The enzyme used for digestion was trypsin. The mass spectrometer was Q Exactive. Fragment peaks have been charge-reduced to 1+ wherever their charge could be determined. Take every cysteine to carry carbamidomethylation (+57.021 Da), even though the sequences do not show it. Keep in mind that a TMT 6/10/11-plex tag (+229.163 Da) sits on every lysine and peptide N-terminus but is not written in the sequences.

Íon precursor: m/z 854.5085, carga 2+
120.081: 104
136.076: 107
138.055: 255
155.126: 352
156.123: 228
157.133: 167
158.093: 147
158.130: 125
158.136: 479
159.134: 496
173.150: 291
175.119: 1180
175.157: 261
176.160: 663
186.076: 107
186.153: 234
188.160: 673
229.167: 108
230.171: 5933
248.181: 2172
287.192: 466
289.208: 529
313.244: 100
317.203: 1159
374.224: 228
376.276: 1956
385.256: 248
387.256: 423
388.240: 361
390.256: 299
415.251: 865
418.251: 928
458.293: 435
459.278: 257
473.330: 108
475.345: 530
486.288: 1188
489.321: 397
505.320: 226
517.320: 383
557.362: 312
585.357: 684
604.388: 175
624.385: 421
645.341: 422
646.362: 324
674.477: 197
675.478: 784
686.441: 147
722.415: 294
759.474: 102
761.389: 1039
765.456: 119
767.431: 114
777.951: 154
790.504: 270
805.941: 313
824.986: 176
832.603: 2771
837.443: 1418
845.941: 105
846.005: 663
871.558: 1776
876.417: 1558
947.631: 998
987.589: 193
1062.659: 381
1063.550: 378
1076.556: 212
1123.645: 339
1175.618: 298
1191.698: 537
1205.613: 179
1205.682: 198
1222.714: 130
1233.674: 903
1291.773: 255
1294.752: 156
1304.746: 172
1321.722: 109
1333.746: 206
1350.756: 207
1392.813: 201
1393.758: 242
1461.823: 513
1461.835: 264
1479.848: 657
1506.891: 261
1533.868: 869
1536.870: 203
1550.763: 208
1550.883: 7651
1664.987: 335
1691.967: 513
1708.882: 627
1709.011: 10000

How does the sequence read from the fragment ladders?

Precursor neutral mass is 1707.002 Da (m/z 854.5085, charge state 2+).

y series, read from the C-terminus, beginning at water plus a proton (19.018):
y1 376.276: +357.258 = K(+229.16)
y2 475.345: +99.069 = V
y3 832.603: +357.258 = K(+229.16)
y4 947.631: +115.028 = D
y5 1062.659: +115.028 = D
y6 1191.698: +129.039 = E
Subtracting the last y ion from MH+: 516.31 = possibly M + R, after taking off the terminal +229.16

With a proton (1.007) as the starting point, the b ladder from the N-terminus reads:
b1 317.203: +316.196 = S with the terminal +229.16
b2 418.251: +101.048 = T
b3 517.320: +99.069 = V
b4 646.362: +129.042 = E
b5 761.389: +115.027 = D
b6 876.417: +115.028 = D
b7 1233.674: +357.257 = K(+229.16)
Between the last b ion and the whole peptide (MH+ - H2O): 456.33 = possibly K(+229.16) + V

matched_peptide = STVEDDKVK; calculated_mass = 1707.002 Da.

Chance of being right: 0.99
Fragment assignments:
| m/z | ion |
|---|---|
| 230.171 | intact tag |
| 289.208 | a1 |
| 317.203 | b1 |
| 376.276 | y1 |
| 390.256 | a2 |
| 418.251 | b2 |
| 475.345 | y2 |
| 489.321 | a3 |
| 517.320 | b3 |
| 646.362 | b4 |
| 761.389 | b5 |
| 832.603 | y3 |
| 846.005 | p-NH3²⁺ |
| 876.417 | b6 |
| 947.631 | y4 |
| 1062.659 | y5 |
| 1191.698 | y6 |
| 1205.682 | a7 |
| 1233.674 | b7 |